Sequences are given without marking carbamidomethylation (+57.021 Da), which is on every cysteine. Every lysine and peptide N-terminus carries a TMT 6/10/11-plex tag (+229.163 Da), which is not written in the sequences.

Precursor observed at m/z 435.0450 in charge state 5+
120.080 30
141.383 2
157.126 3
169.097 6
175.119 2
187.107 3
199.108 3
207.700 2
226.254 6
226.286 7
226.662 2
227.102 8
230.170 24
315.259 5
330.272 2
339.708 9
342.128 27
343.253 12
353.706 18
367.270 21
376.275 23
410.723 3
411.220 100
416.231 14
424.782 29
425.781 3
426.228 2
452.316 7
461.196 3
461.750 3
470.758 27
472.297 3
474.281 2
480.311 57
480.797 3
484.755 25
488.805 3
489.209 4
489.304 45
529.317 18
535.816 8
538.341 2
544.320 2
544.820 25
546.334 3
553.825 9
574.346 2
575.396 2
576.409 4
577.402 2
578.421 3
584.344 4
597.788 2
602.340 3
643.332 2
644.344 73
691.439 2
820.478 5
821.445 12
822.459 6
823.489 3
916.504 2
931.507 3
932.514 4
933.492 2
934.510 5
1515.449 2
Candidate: LHPEDFPEEDKK
Confidence in the match: confident
Runners-up: none close
Formula: C90[13C]12H158N19[15N]3O29; Error: +0.3 ppm; Cleavages seen: 10 of 11; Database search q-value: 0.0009; Protein match: NADH dehydrogenase [ubiquinone] 1 subunit C2 (NDUFC2, O95298); Residues: 95-106; Precursor neutral mass: 2170.189 Da; Order taken from the database: P3-E4
Explained peaks: y1 = 376.275 | y2++ = 367.270 | y3++ = 424.782 | y4++ = 489.304 | y5++ = 553.825 | b1 = 343.253 | b2 = 480.311 | b4++ = 353.706 | b5++ = 411.220 | b6++ = 484.755 | y5-H2O++ = 544.820 | a1 = 315.259 | a2 = 452.316 | internal PE-CO = 199.108 | internal PE = 227.102 | internal PED = 342.128 | imm F = 120.080 | tag ion = 230.170

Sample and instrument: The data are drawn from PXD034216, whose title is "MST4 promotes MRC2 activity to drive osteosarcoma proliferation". The sample was prepared from Homo sapiens. The sample: strain: SaOS-2; material: osteosarcoma cells; tmt mix: MST4 overexpression and empty vector control, three replicates each. Proteins were digested with trypsin. Spectra were acquired by HCD fragmentation; the instrument was Orbitrap Fusion.